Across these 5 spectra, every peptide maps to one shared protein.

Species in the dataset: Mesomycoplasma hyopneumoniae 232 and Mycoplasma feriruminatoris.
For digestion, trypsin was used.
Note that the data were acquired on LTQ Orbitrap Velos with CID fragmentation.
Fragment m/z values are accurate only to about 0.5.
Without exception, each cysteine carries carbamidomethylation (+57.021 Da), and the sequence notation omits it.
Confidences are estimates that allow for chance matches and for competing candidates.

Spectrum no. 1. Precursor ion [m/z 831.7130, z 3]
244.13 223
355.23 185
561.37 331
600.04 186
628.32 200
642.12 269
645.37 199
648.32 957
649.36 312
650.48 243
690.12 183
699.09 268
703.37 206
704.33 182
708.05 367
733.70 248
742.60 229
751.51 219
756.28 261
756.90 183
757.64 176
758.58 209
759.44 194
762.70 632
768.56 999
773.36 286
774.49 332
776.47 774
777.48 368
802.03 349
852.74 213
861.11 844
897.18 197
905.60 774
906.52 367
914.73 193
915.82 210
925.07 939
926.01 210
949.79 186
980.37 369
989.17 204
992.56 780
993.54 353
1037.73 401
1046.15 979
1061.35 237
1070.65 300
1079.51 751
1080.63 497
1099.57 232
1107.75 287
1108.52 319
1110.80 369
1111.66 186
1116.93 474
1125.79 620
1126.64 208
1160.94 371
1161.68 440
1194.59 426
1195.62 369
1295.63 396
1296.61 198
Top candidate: ATTENQKPAEQTDSSEQSSTEPK
Confidence in the match: near certain, 99%
Peak annotations: 244.13 y2; 355.23 y3-H2O; 561.37 y5; 600.04 b11^2; 628.32 b6-NH3; 645.37 b6; 648.32 y6 or y12^2; 699.09 b13-H2O^2; 703.37 y13-H2O^2; 708.05 b13^2; 742.60 b14-H2O^2; 751.51 b14^2; 773.36 b7; 774.49 y21^3; 776.47 y7; 777.48 y7+i; 861.11 y16^2; 905.60 y8; 906.52 y8+i; 925.07 y17^2; 989.17 y18^2; 992.56 y9; 993.54 y9+i; 1046.15 y19^2; 1061.35 b20^2; 1070.65 b10; 1079.51 y10; 1080.63 y10+i; 1110.80 y20^2; 1125.79 b21^2; 1160.94 y21^2; 1194.59 y11; 1195.62 y11+i; 1295.63 y12; 1296.61 y12+i

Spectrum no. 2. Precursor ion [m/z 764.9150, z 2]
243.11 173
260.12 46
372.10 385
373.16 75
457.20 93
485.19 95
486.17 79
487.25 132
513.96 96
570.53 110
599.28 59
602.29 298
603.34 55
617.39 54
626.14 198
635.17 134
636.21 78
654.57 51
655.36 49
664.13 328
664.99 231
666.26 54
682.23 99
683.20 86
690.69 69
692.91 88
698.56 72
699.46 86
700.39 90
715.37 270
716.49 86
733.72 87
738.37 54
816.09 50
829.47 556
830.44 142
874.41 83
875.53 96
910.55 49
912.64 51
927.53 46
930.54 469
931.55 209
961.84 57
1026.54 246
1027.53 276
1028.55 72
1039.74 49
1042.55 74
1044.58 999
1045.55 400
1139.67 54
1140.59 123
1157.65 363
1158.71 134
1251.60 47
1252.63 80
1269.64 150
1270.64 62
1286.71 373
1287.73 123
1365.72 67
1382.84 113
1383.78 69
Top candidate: IEEINTNLDNLIK
Confidence in the match: near certain, 99%
Peak annotations: 243.11 b2; 260.12 y2; 372.10 b3; 485.19 b4; 487.25 y4; 513.96 y9-H2O^2; 570.53 y10-H2O^2; 599.28 b5; 602.29 y5; 603.34 y5+i; 699.46 y12-H2O^2; 700.39 b6; 715.37 y6; 716.49 y6+i; 829.47 y7; 830.44 y7+i; 910.55 b8-NH3; 912.64 y8-H2O; 927.53 b8; 930.54 y8; 931.55 y8+i; 1026.54 y9-H2O; 1027.53 y9-NH3; 1028.55 y9-NH3+i; 1042.55 b9; 1044.58 y9; 1045.55 y9+i; 1139.67 y10-H2O; 1140.59 y10-NH3; 1157.65 y10; 1158.71 y10+i; 1251.60 b11-H2O; 1252.63 b11-NH3; 1269.64 b11; 1270.64 b11+i; 1286.71 y11; 1287.73 y11+i; 1365.72 b12-NH3; 1382.84 b12; 1383.78 b12+i

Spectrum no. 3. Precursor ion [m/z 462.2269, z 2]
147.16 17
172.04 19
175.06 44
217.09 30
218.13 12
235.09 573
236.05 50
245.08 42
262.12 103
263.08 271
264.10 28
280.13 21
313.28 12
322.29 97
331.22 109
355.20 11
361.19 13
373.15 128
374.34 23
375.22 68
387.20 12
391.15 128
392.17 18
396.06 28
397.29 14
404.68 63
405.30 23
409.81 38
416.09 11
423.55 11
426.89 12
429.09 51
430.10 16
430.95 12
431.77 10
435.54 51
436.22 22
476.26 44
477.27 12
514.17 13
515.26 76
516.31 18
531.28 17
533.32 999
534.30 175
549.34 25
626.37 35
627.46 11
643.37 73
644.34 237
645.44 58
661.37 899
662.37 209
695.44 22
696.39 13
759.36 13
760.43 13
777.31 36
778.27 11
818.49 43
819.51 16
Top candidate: DFQGTLDK
Confidence in the match: near certain, 99%
Peak annotations: 235.09 a2; 262.12 y2; 263.08 b2; 322.29 y6-H2O^2; 331.22 y6^2; 373.15 b3-H2O; 374.34 b3-H2O+i; 375.22 y3; 391.15 b3; 392.17 b3+i; 404.68 y7^2; 476.26 y4; 477.27 y4+i; 515.26 y5-H2O; 533.32 y5; 534.30 y5+i; 549.34 b5; 643.37 y6-H2O; 644.34 b6-H2O or y6-NH3; 661.37 y6; 777.31 b7; 778.27 b7+i

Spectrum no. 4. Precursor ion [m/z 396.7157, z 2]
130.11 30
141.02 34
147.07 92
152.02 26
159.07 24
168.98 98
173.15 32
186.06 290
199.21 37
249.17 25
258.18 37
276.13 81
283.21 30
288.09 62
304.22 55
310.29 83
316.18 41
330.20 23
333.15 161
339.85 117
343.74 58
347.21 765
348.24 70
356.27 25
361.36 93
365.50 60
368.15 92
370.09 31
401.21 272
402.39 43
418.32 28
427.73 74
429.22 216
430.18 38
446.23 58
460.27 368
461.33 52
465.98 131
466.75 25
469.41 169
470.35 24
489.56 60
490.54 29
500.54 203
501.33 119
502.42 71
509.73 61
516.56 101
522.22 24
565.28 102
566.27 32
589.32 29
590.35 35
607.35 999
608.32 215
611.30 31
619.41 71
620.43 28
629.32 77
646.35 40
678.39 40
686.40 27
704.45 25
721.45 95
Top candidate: ANFLAEK
Confidence in the match: near certain, 99%
Peak annotations: 130.11 y1-NH3; 147.07 y1; 168.98 b2-NH3; 186.06 b2; 258.18 y2-H2O; 276.13 y2; 316.18 b3-NH3; 330.20 y3-NH3; 333.15 b3; 347.21 y3; 361.36 y6^2; 429.22 b4-NH3; 430.18 b4-NH3+i; 446.23 b4; 460.27 y4; 461.33 y4+i; 589.32 y5-H2O; 590.35 y5-NH3; 607.35 y5; 608.32 y5+i; 629.32 b6-NH3; 646.35 b6; 721.45 y6

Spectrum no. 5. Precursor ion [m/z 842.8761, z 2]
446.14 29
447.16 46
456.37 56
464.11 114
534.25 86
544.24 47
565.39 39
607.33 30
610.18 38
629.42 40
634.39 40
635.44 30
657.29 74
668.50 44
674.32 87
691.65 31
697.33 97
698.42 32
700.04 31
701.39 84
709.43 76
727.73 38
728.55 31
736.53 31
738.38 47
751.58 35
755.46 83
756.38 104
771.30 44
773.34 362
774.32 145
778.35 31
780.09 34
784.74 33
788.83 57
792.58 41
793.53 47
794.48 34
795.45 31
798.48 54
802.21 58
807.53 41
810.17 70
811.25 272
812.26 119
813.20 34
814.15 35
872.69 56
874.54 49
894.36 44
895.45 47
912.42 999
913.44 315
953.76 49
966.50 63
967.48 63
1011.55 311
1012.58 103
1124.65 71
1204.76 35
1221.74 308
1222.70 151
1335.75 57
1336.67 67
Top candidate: M[Oxidation]SDNPLVTNYSGNEK
Confidence in the match: near certain, 99%
Peak annotations: 446.14 b4-H2O; 464.11 b4; 534.25 y5; 544.24 b5-NH3; 657.29 b6-NH3; 674.32 b6; 697.33 y6; 698.42 y6+i; 755.46 b7-H2O; 756.38 b7-NH3; 773.34 b7; 774.32 b7+i; 811.25 y7; 812.26 y7+i; 874.54 b8; 894.36 y8-H2O; 895.45 y8-NH3; 912.42 y8; 913.44 y8+i; 1011.55 y9; 1012.58 y9+i; 1124.65 y10; 1221.74 y11; 1222.70 y11+i; 1335.75 y12

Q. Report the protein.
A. Surface lipoprotein (p65, Q5ZZN0, Mesomycoplasma hyopneumoniae).

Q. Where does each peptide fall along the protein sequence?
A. DFQGTLDK (60-67), MSDNPLVTNYSGNEK (122-136), ANFLAEK (206-212), IEEINTNLDNLIK (224-236), ATTENQKPAEQTDSSEQSSTEPK (603-625).

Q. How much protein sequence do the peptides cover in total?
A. They cover 66 of 627 residues (11%).